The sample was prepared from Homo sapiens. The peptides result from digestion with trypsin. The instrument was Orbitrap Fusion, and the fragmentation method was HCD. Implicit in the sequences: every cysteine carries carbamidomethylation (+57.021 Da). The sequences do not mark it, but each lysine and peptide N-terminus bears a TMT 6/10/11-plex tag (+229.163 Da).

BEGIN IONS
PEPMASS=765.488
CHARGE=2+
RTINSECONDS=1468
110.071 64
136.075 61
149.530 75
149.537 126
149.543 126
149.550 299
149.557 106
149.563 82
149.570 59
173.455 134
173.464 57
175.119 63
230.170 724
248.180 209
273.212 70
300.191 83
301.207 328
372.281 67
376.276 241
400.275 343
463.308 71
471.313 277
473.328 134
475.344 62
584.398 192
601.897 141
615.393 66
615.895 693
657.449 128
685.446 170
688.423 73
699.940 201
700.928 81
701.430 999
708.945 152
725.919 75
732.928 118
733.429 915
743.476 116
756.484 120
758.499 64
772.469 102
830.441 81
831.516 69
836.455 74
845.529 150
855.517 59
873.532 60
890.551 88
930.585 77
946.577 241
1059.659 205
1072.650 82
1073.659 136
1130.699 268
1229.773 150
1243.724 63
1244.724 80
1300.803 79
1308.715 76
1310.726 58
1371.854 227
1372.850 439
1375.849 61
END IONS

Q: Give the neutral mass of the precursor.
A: The calculation (m/z − 1.00728) × 2 returns 1528.961 Da.

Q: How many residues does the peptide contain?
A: The peptide is 11 residues long.

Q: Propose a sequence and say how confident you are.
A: AVALTSTKPAL
P(correct): 99%

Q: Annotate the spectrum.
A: {"whole tag": 230.170, "a1+": 273.212, "y3+": 300.191, "b1+": 301.207, "a2+": 372.281, "b2+": 400.275, "b3+": 471.313, "b4+": 584.398, "y10++": 615.393, "b8++": 615.895, "y4+": 657.449, "b5+": 685.446, "b10++": 699.940, "precursor-H2O++": 756.484, "y5+": 758.499, "b6+": 772.469, "y6+": 845.529, "b7-H2O+": 855.517, "b7+": 873.532, "y7+": 946.577, "y8+": 1059.659, "y9+": 1130.699, "y10+": 1229.773}

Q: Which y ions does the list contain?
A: y3, y4, y5, y6, y7, y8, y9 and y10.

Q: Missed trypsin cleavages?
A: None.